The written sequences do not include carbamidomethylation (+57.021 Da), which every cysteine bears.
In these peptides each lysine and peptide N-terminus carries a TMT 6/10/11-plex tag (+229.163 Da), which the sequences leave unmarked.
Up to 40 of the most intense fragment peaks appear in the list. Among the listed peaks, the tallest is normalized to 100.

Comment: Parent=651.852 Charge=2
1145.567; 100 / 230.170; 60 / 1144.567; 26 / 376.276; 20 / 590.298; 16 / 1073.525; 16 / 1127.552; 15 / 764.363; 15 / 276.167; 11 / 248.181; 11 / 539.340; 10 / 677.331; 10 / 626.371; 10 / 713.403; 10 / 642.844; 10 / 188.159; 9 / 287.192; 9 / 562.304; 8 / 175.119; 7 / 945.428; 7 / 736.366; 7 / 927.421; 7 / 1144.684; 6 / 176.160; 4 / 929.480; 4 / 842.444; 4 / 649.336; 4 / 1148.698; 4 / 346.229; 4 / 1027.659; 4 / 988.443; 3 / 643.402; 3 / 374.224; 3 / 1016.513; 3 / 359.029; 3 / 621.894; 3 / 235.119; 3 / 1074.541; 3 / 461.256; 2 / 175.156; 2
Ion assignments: [(230.170, "intact tag"), (376.276, "y1"), (590.298, "b4"), (764.363, "b6"), (539.340, "y2"), (677.331, "b5"), (626.371, "y3"), (713.403, "y4"), (642.844, "p-H2O^2"), (287.192, "b1"), (562.304, "a4"), (736.366, "a6"), (927.421, "b7"), (929.480, "y6"), (842.444, "y5"), (649.336, "a5"), (346.229, "a2"), (374.224, "b2"), (1016.513, "y7"), (461.256, "b3")]
Ranked matches:
- GSSESSYK: 99%
PTMs: only the fixed ones | Formula: C50[13C]8H93N11[15N]2O20 | Matched intensity: 47% | Cleavages seen: 7 of 7 | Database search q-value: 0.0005 | Protein match: Mucin-5AC (MUC5AC, P98088) | Position in protein: 30-37 | Taxon: Homo sapiens | Measured neutral mass: 1301.689 Da | Termini: one end was not made by the enzyme

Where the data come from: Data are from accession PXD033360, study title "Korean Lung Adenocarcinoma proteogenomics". The sample was obtained from Homo sapiens. The sample: material: lung tissue; clinical group: never-smoker lung adenocarcinoma without EGFR or ALK alteration; extract: tryptic peptides, high-pH reversed-phase fraction, global proteome; fraction: 9. Cleavage enzyme: trypsin. Run on Q Exactive, fragmented with HCD.